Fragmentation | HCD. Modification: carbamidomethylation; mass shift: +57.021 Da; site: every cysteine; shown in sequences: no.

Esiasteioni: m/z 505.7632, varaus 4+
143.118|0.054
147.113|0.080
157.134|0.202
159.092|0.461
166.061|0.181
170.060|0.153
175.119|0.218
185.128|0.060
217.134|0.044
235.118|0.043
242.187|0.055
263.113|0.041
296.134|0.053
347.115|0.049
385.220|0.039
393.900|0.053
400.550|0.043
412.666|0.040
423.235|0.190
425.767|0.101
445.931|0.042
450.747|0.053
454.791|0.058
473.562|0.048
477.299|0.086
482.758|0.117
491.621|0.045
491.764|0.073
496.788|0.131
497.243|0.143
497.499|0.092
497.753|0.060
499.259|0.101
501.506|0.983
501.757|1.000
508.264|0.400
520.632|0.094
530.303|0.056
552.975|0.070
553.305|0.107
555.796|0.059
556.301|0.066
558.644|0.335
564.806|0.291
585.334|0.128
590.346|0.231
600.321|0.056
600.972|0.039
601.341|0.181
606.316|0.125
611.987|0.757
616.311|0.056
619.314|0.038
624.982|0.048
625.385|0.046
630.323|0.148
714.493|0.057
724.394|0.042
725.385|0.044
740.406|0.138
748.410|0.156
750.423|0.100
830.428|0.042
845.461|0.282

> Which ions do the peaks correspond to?
m/z 175.119: y1 +R
m/z 585.334: y5
m/z 477.299: y8^2 +LVR
m/z 590.346: y10^2 +PE
m/z 393.900: y10^3
m/z 445.931: y11^3 +R
m/z 491.621: y12^3 +H
m/z 520.632: y13^3 +S
m/z 558.644: y14^3 +N
m/z 611.987: y15^3 +C
m/z 347.115: b2 +WC
m/z 412.666: b6-NH3^2
m/z 501.506: precursor-NH3^4
m/z 159.092: immonium W
m/z 501.757: precursor-NH3^4+i

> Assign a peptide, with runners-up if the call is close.
WCNSHRPELVRPALER
Est. probability: 99%